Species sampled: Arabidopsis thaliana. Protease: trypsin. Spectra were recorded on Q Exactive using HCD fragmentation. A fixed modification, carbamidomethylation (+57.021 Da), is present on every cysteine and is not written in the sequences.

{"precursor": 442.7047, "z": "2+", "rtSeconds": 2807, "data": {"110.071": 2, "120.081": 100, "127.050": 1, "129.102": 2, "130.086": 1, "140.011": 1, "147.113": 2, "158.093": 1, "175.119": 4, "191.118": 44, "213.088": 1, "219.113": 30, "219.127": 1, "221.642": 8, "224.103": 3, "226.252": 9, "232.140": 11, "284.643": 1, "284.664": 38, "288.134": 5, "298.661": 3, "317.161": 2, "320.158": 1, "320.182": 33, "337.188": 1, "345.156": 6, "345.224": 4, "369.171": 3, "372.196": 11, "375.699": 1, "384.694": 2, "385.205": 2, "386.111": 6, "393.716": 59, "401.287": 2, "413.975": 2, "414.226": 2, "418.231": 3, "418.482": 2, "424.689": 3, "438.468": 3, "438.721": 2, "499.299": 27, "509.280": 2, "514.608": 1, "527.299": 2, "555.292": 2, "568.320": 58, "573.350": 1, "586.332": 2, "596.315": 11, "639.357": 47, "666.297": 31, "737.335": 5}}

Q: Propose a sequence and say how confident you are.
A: FAS[Phospho]GPLGR, 99%

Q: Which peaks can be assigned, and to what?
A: 120.081 [imm(F)] | 393.716 [precursor-H3PO4^2] | 568.320 [y6-H3PO4] | 639.357 [y7-H3PO4] | 191.118 [a2] | 284.664 [y6-H3PO4^2] | 320.182 [y7-H3PO4^2] | 666.297 [y6] | 219.113 [b2] | 499.299 [y5] | 232.140 [y2] | 221.642 [y4^2] | 386.111 [b3] | 345.156 [b4-H3PO4] | 737.335 [y7] | 288.134 [b3-H3PO4] | 175.119 [y1] | 345.224 [y3] | 369.171 [y7^2] | 555.292 [b6-H3PO4] | 158.093 [y1-NH3]